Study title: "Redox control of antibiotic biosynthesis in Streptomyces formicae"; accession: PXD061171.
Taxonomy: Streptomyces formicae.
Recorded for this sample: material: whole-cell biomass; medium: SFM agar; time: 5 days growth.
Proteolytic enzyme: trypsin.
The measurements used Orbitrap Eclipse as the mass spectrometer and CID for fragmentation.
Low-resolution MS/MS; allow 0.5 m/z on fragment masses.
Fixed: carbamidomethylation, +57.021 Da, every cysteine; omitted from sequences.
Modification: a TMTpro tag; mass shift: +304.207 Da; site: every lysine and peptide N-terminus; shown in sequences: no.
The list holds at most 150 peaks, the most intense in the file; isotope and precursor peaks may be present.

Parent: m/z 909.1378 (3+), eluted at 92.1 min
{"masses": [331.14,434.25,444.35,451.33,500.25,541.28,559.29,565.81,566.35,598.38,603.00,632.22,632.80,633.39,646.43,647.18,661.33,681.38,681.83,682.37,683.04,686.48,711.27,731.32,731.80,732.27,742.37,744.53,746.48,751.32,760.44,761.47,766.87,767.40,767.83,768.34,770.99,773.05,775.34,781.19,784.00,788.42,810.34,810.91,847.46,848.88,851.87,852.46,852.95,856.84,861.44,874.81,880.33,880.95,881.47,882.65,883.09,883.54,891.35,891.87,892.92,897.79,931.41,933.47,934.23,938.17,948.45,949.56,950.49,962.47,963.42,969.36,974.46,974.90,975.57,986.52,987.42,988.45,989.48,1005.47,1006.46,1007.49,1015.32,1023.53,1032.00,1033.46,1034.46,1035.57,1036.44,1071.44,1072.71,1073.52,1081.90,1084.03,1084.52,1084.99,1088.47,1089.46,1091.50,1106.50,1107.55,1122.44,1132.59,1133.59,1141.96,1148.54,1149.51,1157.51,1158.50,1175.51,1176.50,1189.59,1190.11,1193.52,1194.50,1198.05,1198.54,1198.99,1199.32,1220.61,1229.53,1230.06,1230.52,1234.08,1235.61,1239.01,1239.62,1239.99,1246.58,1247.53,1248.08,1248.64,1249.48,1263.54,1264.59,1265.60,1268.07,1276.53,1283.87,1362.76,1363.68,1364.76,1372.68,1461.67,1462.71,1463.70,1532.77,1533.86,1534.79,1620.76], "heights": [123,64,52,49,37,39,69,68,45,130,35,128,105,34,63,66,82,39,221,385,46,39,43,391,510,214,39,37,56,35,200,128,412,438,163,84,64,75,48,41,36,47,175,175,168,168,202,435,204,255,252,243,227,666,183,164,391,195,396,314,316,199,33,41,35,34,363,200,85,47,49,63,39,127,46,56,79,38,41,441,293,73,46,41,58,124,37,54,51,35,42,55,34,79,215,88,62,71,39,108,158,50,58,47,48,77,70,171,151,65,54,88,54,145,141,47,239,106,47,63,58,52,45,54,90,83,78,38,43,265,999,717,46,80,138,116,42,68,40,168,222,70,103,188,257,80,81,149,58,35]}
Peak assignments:
mz,ion
331.14,y3 +VGR
444.35,y4 +L
559.29,y5 +D
646.43,y6 +S
760.44,y7 +N
861.44,y8 +T
1005.47,y10 +GS
1106.50,y11 +T
1193.52,y12 +S
1264.59,y13 +A
632.80,y13++
1363.68,y14 +V
682.37,y14++
1462.71,y15 +V
731.80,y15++
1033.46,y20++
434.25,b1 +E
661.33,b4 +GGL
847.46,b5 +W
1035.57,b7 +TS
1148.54,b8 +L
1263.54,b9 +D
1362.76,b10 +V
1461.67,b11 +V
1532.77,b12 +A
767.40,b12++
810.91,b13++ +S
1084.52,b19++
1198.54,b21++ +DL
1248.08,b22++ +V
541.28,y5-H2O
742.37,y7-H2O
987.42,y10-H2O
1088.47,y11-H2O
1235.61,a9
948.45,y9 or b6
761.47,y7 13C
1006.46,y10 13C
1149.51,b8 13C
1265.60,y13 13C
1364.76,y14 13C
1463.70,y15 13C
ID: EGGLWTSLDVVASTGSTNSDLVGR (0.99)
PTMs: only the fixed ones
Formula: C110[13C]7H190N30[15N]2O42
Mass error: +0.9 ppm
Matched intensity: 38%
Source protein: biotin--[biotin carboxyl-carrier protein] ligase (KY5_5063, A0A291QEE3)
Protein positions: 31-54
Taxon: Streptomyces formicae
Neutral mass: 2724.392 Da
Order taken from the database: G2-L4, T6-S7, G15-S16, G23-R24